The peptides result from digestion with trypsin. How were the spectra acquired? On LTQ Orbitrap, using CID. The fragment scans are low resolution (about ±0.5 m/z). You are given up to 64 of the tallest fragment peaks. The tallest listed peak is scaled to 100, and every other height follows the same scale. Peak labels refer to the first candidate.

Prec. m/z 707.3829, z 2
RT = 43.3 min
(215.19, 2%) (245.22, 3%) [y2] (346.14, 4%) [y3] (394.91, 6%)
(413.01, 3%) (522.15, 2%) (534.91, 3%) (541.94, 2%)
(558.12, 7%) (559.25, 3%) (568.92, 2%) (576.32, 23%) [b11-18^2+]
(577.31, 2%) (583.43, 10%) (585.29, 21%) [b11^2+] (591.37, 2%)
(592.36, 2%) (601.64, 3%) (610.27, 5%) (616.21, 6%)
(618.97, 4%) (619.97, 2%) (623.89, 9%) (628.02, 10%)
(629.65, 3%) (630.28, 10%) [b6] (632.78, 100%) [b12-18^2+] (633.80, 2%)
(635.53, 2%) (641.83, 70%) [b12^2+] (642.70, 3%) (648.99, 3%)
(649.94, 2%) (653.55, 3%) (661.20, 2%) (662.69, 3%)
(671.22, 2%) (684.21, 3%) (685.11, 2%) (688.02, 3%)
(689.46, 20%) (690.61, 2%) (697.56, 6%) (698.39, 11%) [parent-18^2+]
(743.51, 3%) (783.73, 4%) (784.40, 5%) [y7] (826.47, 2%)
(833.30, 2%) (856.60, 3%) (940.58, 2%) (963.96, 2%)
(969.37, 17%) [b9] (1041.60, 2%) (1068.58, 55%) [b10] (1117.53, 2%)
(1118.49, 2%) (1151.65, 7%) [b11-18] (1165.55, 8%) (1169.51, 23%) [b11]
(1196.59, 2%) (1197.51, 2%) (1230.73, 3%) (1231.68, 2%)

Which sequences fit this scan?
AGDETRPELVTLL
Reliability: high, 99%
Other candidates: none found